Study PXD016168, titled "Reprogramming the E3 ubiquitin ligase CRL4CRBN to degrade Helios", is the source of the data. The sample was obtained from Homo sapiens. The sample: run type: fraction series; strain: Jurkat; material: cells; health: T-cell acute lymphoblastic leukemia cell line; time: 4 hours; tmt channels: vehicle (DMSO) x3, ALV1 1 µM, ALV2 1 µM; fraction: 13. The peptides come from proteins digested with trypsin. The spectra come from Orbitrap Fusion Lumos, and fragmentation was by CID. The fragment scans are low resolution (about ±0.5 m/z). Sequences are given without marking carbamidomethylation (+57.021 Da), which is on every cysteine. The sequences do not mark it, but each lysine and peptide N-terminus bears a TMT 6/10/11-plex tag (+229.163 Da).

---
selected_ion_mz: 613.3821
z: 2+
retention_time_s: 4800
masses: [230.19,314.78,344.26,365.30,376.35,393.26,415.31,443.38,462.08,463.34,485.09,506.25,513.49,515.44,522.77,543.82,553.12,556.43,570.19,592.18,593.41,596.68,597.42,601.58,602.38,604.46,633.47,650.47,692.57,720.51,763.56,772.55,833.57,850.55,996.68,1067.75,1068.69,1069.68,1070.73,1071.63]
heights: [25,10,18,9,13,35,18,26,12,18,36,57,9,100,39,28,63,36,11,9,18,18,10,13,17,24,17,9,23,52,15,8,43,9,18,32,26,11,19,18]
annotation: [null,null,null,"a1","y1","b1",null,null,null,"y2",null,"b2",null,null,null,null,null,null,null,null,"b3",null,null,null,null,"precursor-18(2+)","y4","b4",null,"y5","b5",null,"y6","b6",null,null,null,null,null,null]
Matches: {"YISGLSK": "99%"}
Formula: C51[13C]8H98N10[15N]2O15
Error: +1.0 ppm
Intensity explained: 33%
Bond coverage: 6 of 6
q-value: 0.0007
Protein's organism: Homo sapiens